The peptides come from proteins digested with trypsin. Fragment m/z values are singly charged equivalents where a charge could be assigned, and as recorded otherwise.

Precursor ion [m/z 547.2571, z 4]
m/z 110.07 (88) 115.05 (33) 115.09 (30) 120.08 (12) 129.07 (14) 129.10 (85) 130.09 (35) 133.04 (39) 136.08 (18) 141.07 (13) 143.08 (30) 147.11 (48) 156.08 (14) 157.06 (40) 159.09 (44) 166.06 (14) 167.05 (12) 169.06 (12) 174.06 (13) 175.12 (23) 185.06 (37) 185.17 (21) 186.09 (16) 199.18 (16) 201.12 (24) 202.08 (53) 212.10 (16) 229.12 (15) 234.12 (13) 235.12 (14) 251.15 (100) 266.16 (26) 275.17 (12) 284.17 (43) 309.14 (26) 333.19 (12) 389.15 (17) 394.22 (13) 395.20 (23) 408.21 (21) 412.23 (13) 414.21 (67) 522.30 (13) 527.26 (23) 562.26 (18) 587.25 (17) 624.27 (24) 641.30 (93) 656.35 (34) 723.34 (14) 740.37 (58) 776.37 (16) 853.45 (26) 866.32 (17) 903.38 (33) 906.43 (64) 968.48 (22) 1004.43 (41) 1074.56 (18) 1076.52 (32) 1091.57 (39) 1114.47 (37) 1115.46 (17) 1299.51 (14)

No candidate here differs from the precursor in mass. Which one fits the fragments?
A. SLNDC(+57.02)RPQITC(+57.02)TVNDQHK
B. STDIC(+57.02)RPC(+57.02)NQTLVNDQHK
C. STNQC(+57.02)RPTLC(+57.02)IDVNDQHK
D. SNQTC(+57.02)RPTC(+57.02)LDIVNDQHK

Option D, SNQTC(+57.02)RPTC(+57.02)LDIVNDQHK. Matched b and y ions stand at 7 for A, 7 for B, 7 for C and 9 for D.

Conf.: high
Fragment matches: 147.11 [y1] | 284.17 [y2] | 412.23 [y3] | 527.26 [y4] | 641.30 [y5] | 740.37 [y6] | 853.45 [y7] | 968.48 [y8] | 202.08 [b2] | 129.10 [y1-H2O] | 130.09 [y1-NH3] | 266.16 [y2-H2O] | 394.22 [y3-H2O] | 395.20 [y3-NH3] | 624.27 [y5-NH3] | 723.34 [y6-NH3] | 185.06 [b2-NH3] | 389.15 [int(C(+57.02)LD)] | 587.25 [int(PTC(+57.02)LD)] | 110.07 [Imm-H] | 133.04 [Imm-C(cam)]